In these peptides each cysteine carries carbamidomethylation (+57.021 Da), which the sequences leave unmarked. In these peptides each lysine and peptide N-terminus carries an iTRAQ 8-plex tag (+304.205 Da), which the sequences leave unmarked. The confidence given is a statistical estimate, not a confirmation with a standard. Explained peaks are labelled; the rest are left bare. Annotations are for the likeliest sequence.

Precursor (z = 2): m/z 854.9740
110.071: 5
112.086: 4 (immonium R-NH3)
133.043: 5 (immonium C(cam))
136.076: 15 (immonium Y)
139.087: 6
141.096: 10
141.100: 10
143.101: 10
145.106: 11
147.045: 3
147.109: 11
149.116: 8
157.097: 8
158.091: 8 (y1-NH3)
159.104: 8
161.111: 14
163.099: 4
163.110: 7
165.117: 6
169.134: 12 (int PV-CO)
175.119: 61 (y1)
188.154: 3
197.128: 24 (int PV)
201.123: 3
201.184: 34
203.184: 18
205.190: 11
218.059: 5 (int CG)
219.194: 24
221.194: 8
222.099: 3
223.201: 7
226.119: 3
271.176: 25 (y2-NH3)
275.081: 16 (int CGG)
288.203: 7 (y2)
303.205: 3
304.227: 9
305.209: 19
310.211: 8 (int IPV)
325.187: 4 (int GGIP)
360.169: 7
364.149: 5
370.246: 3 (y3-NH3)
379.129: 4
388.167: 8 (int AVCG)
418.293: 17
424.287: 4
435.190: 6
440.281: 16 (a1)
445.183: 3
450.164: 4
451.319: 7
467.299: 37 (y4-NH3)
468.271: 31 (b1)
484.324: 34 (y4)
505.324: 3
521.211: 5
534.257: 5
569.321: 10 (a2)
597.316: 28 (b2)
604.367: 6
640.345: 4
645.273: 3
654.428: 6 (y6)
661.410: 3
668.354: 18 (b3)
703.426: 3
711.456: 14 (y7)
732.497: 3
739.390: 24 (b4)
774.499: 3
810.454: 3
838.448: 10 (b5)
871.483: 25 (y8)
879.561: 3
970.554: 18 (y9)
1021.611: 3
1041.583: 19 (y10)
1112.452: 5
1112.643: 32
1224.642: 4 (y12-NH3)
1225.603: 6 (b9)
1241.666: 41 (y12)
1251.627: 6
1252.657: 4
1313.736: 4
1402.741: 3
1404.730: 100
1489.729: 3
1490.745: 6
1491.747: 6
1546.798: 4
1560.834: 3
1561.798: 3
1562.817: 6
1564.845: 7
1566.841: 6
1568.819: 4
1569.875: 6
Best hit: YEAAVCGGIPVIR
How sure: confident
Molecular formula: C69[13C]7H125N20[15N]O21S
Monoisotopic mass: 1707.9285 Da
Precursor error: +2.9 ppm
Bonds covered: 10 of 12
Species: Phaeodactylum tricornutum
Measured neutral mass: 1707.933 Da
Order not shown by the fragments: G8-I9, P10-V11

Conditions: The sample was obtained from Phaeodactylum tricornutum. Conditions of this sample: material: cells. Digestion: trypsin. Data acquired on LTQ Orbitrap Velos.